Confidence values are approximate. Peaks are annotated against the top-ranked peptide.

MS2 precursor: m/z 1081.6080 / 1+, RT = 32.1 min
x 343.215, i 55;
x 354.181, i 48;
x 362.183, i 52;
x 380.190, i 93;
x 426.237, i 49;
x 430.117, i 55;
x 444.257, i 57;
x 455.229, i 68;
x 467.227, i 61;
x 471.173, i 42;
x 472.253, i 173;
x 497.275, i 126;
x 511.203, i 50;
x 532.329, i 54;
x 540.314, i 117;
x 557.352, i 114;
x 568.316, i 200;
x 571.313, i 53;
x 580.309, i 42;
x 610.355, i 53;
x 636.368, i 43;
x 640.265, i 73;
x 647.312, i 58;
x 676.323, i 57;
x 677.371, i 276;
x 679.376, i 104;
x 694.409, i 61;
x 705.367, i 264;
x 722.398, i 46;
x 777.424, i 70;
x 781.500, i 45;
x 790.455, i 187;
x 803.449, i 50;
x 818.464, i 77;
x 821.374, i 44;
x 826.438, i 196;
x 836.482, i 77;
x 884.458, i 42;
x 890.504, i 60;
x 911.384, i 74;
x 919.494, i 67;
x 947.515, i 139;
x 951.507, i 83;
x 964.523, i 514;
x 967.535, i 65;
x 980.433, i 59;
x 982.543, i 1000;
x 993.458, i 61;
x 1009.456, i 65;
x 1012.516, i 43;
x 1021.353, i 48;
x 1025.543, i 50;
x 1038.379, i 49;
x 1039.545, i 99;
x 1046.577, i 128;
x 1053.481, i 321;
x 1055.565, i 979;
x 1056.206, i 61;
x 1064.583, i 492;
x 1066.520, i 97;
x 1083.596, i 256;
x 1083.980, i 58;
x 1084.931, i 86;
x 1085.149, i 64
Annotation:
mz,ion
964.523,b8
1064.583,precursor-NH3
705.367,b6-NH3
568.316,b5-NH3
826.438,y7
472.253,b4
947.515,b8-NH3
497.275,y4
380.190,internal ELH
818.464,b7-NH3
455.229,b4-NH3
467.227,internal SELH
694.409,a6
444.257,a4
343.215,b3
610.355,y5
362.183,internal ELH-H2O
722.398,b6
ID: RVSELHLEV
Confidence: almost certain, 99%
Calculated mass: 1080.5928 Da
Species: Homo sapiens
Stretches of unproven order: R1-V2, L7-E8

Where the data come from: This one is from Homo sapiens. Recorded for this sample: material: pancreatic islets; clinical group: non-diabetic donor; treatment: none (untreated); extract: HLA class I-bound peptides (W6/32 immunoprecipitation). The peptides were not produced by a protease digestion step. Instrument of acquisition: timsTOF SCP.